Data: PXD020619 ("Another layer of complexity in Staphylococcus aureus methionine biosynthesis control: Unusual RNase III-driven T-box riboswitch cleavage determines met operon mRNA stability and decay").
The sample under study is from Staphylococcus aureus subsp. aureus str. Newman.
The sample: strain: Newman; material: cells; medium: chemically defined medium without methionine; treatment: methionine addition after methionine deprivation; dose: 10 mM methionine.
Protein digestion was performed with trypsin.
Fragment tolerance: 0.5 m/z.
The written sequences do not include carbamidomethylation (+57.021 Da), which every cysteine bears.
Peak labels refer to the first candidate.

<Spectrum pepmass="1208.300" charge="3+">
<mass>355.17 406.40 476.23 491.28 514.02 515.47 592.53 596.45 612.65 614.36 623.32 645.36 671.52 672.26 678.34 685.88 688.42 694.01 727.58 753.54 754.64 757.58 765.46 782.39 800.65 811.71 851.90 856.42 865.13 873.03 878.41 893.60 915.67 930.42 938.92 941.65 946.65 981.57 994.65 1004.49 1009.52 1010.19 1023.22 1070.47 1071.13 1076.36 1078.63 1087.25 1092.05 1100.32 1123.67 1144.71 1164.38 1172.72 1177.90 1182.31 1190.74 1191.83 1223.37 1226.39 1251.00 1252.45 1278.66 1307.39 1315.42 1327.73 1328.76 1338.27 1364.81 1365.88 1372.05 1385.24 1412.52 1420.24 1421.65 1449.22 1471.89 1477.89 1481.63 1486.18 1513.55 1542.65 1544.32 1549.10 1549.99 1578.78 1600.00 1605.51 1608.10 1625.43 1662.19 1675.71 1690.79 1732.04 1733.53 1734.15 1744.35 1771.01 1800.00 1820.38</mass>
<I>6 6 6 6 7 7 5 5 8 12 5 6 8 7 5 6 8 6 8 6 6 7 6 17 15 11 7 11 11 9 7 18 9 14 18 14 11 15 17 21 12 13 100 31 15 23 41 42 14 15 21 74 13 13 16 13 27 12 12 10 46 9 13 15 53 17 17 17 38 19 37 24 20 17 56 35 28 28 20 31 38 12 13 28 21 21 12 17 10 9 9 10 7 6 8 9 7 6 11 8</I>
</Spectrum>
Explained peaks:
y10 1009.52
y13 1364.81
b7 688.42
b17++ 873.03
b24++ 1251.00
b29++ 1513.55
y13 iso1 1365.88
Candidates, best first:
  TTDVTGIVTLPEGTEMVMPGDNIELAVELIAPIAI (weak, 60%)